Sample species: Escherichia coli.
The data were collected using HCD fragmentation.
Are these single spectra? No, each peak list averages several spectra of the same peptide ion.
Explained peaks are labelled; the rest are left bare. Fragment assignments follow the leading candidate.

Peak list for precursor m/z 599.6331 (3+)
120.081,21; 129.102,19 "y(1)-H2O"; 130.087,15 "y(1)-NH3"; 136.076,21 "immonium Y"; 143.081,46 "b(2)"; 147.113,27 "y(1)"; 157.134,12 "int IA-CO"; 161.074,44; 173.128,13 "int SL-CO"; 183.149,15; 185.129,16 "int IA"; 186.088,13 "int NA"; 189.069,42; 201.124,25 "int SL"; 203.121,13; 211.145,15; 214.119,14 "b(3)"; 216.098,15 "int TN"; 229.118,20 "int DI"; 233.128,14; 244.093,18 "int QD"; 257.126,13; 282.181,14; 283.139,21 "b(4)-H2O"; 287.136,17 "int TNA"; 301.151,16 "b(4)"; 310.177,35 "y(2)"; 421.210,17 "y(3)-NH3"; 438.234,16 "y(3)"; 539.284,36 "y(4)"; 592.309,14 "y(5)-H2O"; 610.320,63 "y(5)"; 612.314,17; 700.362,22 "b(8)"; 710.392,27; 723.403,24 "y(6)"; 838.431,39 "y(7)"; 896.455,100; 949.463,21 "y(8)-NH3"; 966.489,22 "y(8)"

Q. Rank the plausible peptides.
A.
  AAASLTNAMQDIATQYK, probability 99%

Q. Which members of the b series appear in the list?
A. b2, b3, b4 and b8.

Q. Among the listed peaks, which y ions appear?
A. y1, y2, y3, y4, y5, y6, y7 and y8.

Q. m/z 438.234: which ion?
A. You are looking at y(3) at m/z 438.234, which corresponds to the last 3 residues (QYK), charge 1+.